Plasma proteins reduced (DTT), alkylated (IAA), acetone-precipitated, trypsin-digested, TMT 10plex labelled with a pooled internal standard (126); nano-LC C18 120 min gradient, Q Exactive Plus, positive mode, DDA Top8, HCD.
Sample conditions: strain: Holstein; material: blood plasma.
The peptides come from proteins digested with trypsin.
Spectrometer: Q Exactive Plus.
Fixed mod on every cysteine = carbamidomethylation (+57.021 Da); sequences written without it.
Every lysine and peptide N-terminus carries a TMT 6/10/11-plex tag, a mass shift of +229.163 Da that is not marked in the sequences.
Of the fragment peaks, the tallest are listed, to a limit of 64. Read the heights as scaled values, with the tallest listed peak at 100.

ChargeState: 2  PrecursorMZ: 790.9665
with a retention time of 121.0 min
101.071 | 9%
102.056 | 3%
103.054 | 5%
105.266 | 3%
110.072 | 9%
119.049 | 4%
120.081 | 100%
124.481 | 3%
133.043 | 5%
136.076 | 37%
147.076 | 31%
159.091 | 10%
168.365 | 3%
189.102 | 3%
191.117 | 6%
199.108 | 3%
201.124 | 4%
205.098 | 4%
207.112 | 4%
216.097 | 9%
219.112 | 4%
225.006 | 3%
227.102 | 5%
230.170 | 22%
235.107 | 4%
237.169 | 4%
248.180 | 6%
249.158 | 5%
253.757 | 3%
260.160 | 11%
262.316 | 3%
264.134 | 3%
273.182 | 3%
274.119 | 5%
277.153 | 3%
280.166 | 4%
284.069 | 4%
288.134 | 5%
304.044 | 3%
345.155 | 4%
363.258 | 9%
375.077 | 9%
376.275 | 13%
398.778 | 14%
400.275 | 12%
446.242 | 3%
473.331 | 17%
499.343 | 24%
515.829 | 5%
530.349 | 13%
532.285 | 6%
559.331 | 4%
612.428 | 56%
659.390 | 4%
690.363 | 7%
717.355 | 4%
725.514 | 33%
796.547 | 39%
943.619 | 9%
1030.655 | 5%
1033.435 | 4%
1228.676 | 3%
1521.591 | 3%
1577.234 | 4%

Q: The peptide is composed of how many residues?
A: It has 12 residues.

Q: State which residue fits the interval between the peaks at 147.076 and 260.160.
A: The gap is 113.084, which matches leucine or isoleucine (L/I), residue mass 113.084.

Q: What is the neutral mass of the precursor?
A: Subtract 1.00728 from the m/z and multiply the result by 2: 1579.918 Da.

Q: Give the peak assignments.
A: y1 (147.076), y2 (260.160), b2 (400.275), b3 (499.343), b4 (612.428), b5 (725.514), b6 (796.547), b7 (943.619), b8 (1030.655), int. AF-CO (191.117), int. FS-CO (207.112), int. SQ (216.097), int. AF (219.112), int. FS (235.107), int. YL-CO (249.158), int. YL (277.153), imm. Q (101.071), imm. F (120.081), imm. Y (136.076), cleaved tag (230.170)

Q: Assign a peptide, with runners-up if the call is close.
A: GLVLIAFSQYLQ (confidence 0.99)

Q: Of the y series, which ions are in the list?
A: y1 and y2.

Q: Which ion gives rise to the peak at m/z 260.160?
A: The peak at m/z 260.160 comes from y2, that is, the last 2 residues (LQ), charge 1+.

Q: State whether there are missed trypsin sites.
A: Zero.